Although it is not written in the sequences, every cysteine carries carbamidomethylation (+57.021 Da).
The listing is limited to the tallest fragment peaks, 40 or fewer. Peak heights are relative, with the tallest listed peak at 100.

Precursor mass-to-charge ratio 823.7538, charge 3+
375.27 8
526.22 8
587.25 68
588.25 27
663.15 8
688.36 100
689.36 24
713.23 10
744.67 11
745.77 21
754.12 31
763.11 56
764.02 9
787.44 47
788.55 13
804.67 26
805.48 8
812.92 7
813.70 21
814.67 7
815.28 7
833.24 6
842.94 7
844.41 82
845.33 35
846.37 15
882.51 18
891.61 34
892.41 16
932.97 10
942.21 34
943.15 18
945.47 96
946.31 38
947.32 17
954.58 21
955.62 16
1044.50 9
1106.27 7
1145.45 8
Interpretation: EESSEPPRLGELTVTGVTPDSLR (0.90)
Calculated monoisotopic mass: 2468.2395 Da; Explained intensity: 80%; Cleavages seen: 10 of 22; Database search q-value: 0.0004; Measured neutral mass: 2468.240 Da; Residues whose order the peaks leave open: S3-E5, P6-L12, P19-D20, S21-R23
Explained peaks:
- y3, 375.27
- y5, 587.25
- y5 M+1, 588.25
- b12++, 663.15
- y6, 688.36
- y6 M+1, 689.36
- b13++, 713.23
- b14++, 763.11
- y7, 787.44
- y7 M+1, 788.55
- b15-H2O++, 804.67
- b15++, 813.70
- y8, 844.41
- y8 M+1, 845.33
- b17-H2O++, 882.51
- b17++, 891.61
- b18-H2O++, 932.97
- b18++, 942.21
- y9, 945.47
- y9 M+1, 946.31
- y18++, 954.58
- y10, 1044.50
- y21++, 1106.27
- y11, 1145.45

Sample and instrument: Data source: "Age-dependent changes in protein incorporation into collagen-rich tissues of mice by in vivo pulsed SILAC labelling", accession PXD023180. In terms of species, the sample is from Mus musculus. Sample conditions: treatment: pulsed SILAC heavy lysine diet. For digestion, trypsin was used. These are CID spectra. MS2 resolution: low (0.5 m/z tolerance).